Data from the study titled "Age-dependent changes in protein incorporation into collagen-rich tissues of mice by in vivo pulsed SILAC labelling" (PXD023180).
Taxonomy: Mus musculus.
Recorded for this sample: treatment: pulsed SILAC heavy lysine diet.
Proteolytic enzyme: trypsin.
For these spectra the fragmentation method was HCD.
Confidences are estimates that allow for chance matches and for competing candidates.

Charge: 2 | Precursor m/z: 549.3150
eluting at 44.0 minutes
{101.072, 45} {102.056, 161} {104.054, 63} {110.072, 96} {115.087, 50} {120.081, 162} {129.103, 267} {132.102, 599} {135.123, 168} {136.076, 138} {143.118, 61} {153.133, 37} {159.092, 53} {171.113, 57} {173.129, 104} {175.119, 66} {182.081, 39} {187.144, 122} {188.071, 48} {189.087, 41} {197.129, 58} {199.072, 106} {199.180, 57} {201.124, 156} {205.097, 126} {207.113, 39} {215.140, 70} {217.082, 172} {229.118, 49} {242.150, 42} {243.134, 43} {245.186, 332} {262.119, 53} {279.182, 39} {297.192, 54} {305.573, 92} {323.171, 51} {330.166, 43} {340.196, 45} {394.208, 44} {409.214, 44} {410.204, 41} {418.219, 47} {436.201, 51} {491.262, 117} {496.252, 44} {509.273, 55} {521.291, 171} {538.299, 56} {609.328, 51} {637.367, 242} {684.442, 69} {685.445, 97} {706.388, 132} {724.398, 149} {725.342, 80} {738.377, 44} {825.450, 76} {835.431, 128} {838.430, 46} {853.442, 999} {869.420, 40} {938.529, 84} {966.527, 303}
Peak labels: y1 +I at 132.102 | y2 +L at 245.186 | b3 +KPA at 297.192 | b6 +GPS at 538.299 | b7 +V at 637.367 | b8 +S at 724.398 | b9 +E at 853.442 | b10 +L at 966.527 | b3-H2O at 279.182 | b8-H2O at 706.388 | b9-H2O at 835.431 | b9-H2O²⁺ at 418.219 | a9 at 825.450 | a10 at 938.529 | int(SE-CO) at 189.087 | int(SE-H2O) at 199.072 | int(EL-CO) at 215.140 | int(SE) at 217.082 | int(EL) at 243.134 | int(PAGP) at 323.171 | int(SEL) at 330.166 | int(PAGPS) at 410.204 | int(PAGPSV) at 509.273 | immonium E at 102.056
Shortlist:
* KPAGPSVSELI: 99%
PTMs: none
Formula: C49H84N12O16
Monoisotopic mass: 1096.6128 Da
Error: +2.4 ppm
Cleavages seen: 6 of 10
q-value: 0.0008
Protein match: Histone H1.1 (H1-1, P43275)
Organism: Mus musculus
Measured neutral mass: 1096.615 Da
Residues whose order the peaks leave open: K1-A3, G4-S6